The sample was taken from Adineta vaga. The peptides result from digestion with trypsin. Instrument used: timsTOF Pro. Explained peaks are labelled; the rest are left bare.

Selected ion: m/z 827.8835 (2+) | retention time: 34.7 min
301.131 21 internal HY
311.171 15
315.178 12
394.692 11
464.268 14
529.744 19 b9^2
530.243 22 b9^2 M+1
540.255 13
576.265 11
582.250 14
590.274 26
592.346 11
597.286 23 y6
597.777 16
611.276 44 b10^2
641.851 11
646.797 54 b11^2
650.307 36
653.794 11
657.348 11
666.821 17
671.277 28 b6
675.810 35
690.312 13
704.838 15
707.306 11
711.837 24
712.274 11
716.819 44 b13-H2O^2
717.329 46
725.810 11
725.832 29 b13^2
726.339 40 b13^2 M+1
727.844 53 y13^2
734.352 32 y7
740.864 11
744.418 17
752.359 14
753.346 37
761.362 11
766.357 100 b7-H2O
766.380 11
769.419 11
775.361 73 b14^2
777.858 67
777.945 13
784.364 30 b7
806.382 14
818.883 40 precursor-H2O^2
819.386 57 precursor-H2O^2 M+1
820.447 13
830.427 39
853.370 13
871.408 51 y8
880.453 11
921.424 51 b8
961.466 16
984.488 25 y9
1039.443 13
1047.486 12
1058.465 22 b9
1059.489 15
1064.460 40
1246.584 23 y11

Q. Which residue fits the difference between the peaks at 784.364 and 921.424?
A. A residue mass of 137.059, that of histidine (H), matches the observed gap of 137.060.

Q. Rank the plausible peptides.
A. AEAHFDIHHYAGTVS
Probability: 99%

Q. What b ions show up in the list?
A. b6, b7, b8, b9, b10, b11, b13 and b14.

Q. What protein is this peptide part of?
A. Myosin heavy chain (EDS130_LOCUS17796, A0A814KYG7, Adineta ricciae), residues 580 to 594; the same sequence is also encoded elsewhere (other genes: 11).

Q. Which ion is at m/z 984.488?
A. The ion y9 accounts for m/z 984.488: the last 9 residues (IHHYAGTVS), charge 1+.